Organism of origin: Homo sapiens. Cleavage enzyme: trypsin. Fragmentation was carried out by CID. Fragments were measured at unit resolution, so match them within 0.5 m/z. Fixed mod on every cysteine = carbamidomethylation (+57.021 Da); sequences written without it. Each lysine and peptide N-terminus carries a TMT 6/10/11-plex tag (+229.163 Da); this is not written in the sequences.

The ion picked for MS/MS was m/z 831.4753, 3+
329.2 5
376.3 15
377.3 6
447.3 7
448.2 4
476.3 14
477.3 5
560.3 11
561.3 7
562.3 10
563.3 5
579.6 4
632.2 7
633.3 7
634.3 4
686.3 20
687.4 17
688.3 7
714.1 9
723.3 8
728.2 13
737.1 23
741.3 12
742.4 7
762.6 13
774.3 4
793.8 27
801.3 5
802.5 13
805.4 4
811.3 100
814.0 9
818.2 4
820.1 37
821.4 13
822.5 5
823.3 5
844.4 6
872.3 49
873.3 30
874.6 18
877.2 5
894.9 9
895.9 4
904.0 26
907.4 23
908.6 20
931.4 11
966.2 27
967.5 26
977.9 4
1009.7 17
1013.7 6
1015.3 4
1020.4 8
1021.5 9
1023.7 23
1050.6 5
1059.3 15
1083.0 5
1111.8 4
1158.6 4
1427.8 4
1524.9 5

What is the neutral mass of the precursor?
2491.404 Da, where the mass equals 3 times (m/z − 1.00728).

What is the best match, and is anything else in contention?
VFPPAMPPPATHLSPALAPVPR
Probability: 0.99

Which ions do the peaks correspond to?
329.2 (b(1)), 476.3 (b(2) or y(14)^3), 714.1 (y(14)^2), 737.1 (b(12)^2), 741.3 (b(5)), 742.4 (b(5) M+1), 762.6 (y(15)^2), 793.8 (b(13)^2), 811.3 (y(16)^2), 844.4 (a(6)), 872.3 (b(6)), 873.3 (b(6) M+1), 907.4 (y(9)), 977.9 (b(17)^2), 1020.4 (y(10)), 1083.0 (y(21)^2)

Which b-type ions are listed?
b1, b5, b6, b12, b13 and b17.

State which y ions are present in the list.
y9, y10, y14, y15, y16 and y21.